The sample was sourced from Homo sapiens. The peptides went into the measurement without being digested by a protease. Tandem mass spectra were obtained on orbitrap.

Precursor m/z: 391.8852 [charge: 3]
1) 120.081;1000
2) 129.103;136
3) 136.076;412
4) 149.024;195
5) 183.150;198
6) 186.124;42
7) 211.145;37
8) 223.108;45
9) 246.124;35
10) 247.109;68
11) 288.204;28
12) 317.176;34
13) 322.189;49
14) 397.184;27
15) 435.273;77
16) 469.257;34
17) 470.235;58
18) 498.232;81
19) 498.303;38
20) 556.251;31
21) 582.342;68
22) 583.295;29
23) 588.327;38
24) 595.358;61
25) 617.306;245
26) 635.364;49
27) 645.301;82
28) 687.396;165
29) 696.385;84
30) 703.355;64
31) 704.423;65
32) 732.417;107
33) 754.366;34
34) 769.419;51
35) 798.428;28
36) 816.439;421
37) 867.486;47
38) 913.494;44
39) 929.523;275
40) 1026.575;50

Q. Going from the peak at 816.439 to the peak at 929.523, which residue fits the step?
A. The residue matching the gap of 113.084 is leucine or isoleucine (L/I), residue mass 113.084.

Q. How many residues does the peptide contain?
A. Length: 9 residues.

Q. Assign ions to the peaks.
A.
120.081 imm(F)
816.439 y(6)
136.076 imm(Y)
929.523 y(7)
183.150 PI-CO internal
687.396 y(5)
732.417 PIEVRH internal
595.358 PIEVR internal
1026.575 y(8)
588.327 y(4)
498.303 IEVR internal
211.145 PI internal
798.428 y(6)-H2O

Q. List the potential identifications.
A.
* FPIEVRHYL | confident